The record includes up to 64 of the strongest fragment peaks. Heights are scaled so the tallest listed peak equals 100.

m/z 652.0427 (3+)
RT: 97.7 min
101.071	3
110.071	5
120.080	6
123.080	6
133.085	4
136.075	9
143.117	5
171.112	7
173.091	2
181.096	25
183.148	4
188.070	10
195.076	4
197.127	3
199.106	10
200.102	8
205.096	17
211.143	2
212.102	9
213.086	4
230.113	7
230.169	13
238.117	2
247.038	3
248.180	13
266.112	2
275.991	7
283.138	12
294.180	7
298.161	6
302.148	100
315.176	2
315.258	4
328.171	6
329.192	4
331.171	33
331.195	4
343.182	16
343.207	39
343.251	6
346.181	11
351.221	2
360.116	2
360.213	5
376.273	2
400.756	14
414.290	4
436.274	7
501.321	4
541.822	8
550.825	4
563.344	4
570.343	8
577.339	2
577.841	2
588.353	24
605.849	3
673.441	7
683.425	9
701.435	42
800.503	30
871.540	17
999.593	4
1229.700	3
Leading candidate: [+229.1629]-IASSIVAQTAGIPTLPW (prob. 0.99)
Monoisotopic mass: 1953.1138 Da
Precursor error: -3.9 ppm
Explained intensity: 57%
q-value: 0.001
Source protein: Acetyl-CoA carboxylase 1 (Acaca, Q5SWU9)
Location: 243-259
Specificity: one end was not made by the enzyme
Order not shown by the fragments: T9-L15
Assigned peaks:
101.071	3 <Imm-Q>
110.071	5 <?>
120.080	6 <?>
123.080	6 <?>
133.085	4 <?>
136.075	9 <?>
143.117	5 <internal VA-CO>
171.112	7 <internal VA>
173.091	2 <internal TA>
181.096	25 <internal PT-H2O>
183.148	4 <internal IP-CO>
188.070	10 <?>
195.076	4 <?>
197.127	3 <?>
199.106	10 <internal PT>
200.102	8 <internal AQ>
205.096	17 <y1>
211.143	2 <internal IP>
212.102	9 <internal QT-H2O>
213.086	4 <?>
230.113	7 <internal QT>
230.169	13 <intact tag>
238.117	2 <?>
247.038	3 <?>
248.180	13 <?>
266.112	2 <?>
275.991	7 <?>
283.138	12 <?>
294.180	7 <?>
298.161	6 <?>
302.148	100 <y2>
315.176	2 <?>
315.258	4 <a1>
328.171	6 <?>
329.192	4 <?>
331.171	33 <?>
331.195	4 <?>
343.182	16 <?>
343.207	39 <?>
343.251	6 <b1>
346.181	11 <?>
351.221	2 <?>
360.116	2 <?>
360.213	5 <?>
376.273	2 <?>
400.756	14 <?>
414.290	4 <b2>
436.274	7 <?>
501.321	4 <b3>
541.822	8 <?>
550.825	4 <?>
563.344	4 <?>
570.343	8 <b4-H2O>
577.339	2 <?>
577.841	2 <?>
588.353	24 <b4>
605.849	3 <?>
673.441	7 <a5>
683.425	9 <b5-H2O>
701.435	42 <b5>
800.503	30 <b6>
871.540	17 <b7>
999.593	4 <b8>
1229.700	3 <?>

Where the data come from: In terms of species, the sample is from Mus musculus. Affinity purification of biotin-tagged PI3K p110δ from primary mouse CD4+ T cells, compared with control purifications from BirA-only mice, identifies the p110δ interactome. Purifications from unstimulated and TCR-stimulated cells were compared, and the interactome of naïve CD4+ T cells was compared with that of IL-2-expanded T cell blasts. Three independent experiments were TMT10plex-labelled and pooled. Sample conditions: material: CD4+ T cell blasts; extract: streptavidin affinity purification; mixed: p110δ-AviTag vs control pull-down, unstimulated vs TCR-stimulated. Cleaved with trypsin. Fragmentation was carried out by HCD, with Q Exactive Plus as the instrument.